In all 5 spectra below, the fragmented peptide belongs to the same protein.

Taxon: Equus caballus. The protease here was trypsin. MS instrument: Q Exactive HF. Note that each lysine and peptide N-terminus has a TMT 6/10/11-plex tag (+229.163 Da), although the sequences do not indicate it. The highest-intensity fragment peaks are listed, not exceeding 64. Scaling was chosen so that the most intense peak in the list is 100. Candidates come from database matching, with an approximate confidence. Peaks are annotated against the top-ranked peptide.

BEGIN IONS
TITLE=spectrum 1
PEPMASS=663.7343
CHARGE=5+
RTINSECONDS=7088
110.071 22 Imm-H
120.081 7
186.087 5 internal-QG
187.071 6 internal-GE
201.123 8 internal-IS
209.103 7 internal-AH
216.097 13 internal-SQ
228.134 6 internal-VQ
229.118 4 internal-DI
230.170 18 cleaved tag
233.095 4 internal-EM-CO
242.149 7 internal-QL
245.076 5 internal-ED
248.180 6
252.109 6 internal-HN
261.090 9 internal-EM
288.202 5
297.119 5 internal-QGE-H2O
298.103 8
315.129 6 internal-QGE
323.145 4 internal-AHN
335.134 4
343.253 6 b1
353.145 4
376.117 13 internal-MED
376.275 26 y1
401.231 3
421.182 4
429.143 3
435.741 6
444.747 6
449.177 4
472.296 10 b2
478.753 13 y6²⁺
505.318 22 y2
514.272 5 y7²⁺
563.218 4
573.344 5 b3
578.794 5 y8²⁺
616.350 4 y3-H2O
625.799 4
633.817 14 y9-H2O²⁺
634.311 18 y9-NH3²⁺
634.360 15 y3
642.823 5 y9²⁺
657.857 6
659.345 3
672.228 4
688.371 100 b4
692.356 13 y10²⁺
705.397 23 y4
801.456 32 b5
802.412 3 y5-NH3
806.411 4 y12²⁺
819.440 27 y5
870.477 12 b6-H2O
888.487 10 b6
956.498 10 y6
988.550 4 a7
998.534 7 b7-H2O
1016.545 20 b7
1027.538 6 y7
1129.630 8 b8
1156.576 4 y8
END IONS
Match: LETDISQLQGEMEDIVQEAHNAEEK - secure, 99%

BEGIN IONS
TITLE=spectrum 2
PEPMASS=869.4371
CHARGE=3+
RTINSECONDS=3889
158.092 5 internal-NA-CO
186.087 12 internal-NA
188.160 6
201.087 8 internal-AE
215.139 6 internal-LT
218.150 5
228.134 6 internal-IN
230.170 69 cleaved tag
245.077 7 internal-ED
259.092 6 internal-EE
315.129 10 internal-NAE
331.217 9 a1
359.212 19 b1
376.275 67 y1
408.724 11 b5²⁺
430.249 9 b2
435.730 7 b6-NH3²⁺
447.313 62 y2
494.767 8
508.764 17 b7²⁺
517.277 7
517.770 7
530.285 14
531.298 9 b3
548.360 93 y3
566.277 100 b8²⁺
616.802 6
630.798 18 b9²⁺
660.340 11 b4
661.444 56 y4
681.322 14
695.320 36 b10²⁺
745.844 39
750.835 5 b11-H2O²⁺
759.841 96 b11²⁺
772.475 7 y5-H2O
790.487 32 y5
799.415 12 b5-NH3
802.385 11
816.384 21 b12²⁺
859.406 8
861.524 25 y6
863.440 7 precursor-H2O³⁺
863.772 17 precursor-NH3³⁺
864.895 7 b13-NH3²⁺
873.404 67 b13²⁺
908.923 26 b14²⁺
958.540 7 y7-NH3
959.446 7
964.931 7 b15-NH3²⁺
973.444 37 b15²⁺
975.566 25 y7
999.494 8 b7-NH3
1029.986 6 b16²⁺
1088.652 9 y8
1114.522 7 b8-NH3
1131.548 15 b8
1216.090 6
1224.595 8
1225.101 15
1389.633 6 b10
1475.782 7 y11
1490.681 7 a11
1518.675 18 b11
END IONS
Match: EATERAEDEEEINAELTAK - secure, 99%

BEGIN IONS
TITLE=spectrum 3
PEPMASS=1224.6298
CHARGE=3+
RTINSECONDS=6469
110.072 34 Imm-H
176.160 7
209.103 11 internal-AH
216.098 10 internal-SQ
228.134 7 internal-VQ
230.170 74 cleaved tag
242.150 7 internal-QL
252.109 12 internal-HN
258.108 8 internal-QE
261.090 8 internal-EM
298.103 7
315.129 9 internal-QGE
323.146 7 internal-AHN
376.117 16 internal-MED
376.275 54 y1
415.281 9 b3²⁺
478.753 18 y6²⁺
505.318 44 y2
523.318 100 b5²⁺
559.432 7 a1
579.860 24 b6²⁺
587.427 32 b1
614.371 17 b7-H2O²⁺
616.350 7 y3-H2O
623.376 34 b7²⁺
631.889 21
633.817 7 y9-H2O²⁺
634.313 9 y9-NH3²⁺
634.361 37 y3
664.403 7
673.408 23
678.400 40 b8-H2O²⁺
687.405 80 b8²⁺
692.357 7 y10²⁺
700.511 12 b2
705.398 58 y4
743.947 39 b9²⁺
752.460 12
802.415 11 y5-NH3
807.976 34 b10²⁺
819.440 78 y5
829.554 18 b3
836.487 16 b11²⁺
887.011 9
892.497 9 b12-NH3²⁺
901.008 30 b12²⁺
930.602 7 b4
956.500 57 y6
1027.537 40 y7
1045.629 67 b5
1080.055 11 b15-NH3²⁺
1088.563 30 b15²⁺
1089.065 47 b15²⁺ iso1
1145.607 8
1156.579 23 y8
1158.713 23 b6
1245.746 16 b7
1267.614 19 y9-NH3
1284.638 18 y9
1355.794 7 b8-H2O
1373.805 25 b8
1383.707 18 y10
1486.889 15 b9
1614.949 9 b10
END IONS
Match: KLETDISQLQGEMEDIVQEAHNAEEK - secure, 99%

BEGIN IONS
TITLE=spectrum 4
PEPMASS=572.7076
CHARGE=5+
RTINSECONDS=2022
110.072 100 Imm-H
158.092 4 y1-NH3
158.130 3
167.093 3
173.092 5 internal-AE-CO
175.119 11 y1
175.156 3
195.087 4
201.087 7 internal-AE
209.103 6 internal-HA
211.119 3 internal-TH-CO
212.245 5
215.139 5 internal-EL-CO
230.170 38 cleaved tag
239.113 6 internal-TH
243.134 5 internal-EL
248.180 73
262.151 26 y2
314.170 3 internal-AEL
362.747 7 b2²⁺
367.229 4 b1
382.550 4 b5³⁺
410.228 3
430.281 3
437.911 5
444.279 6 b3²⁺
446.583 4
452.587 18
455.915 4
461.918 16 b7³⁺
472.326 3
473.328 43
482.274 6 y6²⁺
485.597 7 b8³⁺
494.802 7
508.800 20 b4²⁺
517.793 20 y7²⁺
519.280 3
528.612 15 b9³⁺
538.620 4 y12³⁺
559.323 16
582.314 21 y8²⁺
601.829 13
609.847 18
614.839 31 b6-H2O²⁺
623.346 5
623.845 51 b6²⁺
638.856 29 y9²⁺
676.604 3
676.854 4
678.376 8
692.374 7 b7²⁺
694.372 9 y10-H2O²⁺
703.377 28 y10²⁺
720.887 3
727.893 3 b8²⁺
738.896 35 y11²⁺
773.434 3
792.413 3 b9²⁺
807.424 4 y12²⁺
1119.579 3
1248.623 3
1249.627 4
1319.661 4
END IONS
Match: HKYEETHAELEASQKESR - secure, 99%

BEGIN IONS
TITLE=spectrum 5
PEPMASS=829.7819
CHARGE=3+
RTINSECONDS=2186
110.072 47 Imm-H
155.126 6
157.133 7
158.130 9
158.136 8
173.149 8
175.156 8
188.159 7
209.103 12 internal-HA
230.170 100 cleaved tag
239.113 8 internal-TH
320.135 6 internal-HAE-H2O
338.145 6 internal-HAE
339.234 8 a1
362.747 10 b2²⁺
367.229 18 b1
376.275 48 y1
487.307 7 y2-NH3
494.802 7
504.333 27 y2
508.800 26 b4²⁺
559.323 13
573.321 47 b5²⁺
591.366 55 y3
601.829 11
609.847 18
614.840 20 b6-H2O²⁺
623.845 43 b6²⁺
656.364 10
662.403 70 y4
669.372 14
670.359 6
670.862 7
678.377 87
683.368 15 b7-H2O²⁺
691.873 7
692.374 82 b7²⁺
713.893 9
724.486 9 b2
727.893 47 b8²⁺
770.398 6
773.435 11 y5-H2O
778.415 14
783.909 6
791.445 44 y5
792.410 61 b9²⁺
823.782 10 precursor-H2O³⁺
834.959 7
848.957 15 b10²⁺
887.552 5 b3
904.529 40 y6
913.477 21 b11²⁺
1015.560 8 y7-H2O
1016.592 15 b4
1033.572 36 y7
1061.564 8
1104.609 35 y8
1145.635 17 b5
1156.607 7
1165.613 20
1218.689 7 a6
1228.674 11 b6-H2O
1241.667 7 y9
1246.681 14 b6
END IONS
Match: HKYEETHAELEASQK - secure, 99%

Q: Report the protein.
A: Myosin-1 (MYH1, Q8MJV0).